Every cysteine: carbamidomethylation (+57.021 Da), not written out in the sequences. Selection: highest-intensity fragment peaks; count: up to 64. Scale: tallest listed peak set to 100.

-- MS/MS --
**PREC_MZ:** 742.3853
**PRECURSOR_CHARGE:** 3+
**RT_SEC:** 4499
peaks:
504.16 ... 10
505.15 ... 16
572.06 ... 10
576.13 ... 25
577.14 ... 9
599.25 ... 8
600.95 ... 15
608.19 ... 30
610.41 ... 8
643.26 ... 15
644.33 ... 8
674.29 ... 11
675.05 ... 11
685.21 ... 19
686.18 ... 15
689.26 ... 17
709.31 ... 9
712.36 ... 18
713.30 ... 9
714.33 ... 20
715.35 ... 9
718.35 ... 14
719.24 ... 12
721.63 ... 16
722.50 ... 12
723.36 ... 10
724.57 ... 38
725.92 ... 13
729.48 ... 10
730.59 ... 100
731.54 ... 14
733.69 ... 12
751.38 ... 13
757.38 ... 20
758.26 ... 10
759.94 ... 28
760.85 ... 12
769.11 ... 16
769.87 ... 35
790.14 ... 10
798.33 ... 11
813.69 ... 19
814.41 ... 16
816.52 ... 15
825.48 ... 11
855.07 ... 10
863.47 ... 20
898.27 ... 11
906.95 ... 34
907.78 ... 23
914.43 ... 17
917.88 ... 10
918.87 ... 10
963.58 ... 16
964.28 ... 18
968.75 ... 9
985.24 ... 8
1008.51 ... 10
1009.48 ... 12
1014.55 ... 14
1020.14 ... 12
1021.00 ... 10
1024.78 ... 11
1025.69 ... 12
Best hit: GELLSVLAELGHESTLNEASR [very strong, 99%]
Calculated mass: 2224.1335 Da | Mass error: +0.2 ppm | Intensity explained: 25% | Bond coverage: 11 of 20 | Precursor neutral mass: 2224.134 Da
Peak identities: 906.95 (y17(2+)); 576.13 (y5); 757.38 (y14(2+)); 863.47 (y16(2+)); 712.36 (b7); 689.26 (y6); 769.11 (b15(2+)); 963.58 (y18(2+)); 600.95 (y11(2+)); 718.35 (b14(2+)); 1020.14 (y19(2+)); 825.48 (b16(2+)); 713.30 (b7+i); 577.14 (y5+i); 599.25 (b6); 610.41 (b12(2+))

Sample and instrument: Protein digestion was performed with trypsin. Fragmentation | CID. Fragment masses are of low resolution, good to about 0.5 m/z.